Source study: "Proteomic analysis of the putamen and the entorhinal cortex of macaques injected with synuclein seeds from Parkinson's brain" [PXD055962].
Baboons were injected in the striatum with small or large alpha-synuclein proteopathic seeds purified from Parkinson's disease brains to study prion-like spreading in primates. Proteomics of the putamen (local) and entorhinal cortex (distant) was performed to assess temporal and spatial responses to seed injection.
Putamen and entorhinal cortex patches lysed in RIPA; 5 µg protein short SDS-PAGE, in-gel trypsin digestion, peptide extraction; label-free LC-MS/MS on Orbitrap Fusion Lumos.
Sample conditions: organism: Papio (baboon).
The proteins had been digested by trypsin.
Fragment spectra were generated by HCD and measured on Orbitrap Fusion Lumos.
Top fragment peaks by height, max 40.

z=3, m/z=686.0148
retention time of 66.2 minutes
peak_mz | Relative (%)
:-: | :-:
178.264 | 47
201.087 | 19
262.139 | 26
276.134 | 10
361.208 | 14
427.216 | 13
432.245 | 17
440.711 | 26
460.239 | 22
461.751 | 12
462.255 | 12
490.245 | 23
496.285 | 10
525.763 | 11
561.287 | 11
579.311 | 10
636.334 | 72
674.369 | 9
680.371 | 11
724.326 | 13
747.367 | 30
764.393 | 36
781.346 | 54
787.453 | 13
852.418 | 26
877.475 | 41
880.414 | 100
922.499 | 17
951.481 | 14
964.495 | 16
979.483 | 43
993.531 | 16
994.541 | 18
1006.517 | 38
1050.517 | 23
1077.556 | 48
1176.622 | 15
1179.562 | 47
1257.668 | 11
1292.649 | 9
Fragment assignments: 262.14 is y2 +DK, 361.21 is y3 +V, 432.25 is y4 +A, 579.31 is y5 +F, 636.33 is y6 +G, 764.39 is y7 +Q, 877.48 is y8 +L, 1006.52 is y9 +E, 1077.56 is y10 +A, 1176.62 is y11 +V, 724.33 is b6, 781.35 is b7 +G, 880.41 is b8 +V, 440.71 is b8^2+, 979.48 is b9 +V, 490.25 is b9^2+, 1050.52 is b10 +A, 525.76 is b10^2+, 1179.56 is b11 +E, 1292.65 is b12 +L, 747.37 is y7-NH3, 852.42 is a8, 201.09 is internal AE, 276.13 is internal GFA
Candidate: DRPPEEGVVAELQGFAVDK
Confidence: 99%
Modified residues: none | Formula: C90H142N24O31 | Calculated mass: 2055.0273 Da | Bond coverage: 12 of 18 | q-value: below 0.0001 | Protein match: CKLF like MARVEL transmembrane domain containing 5 (CMTM5, A0A2I3LVV0) | Measured neutral mass: 2055.023 Da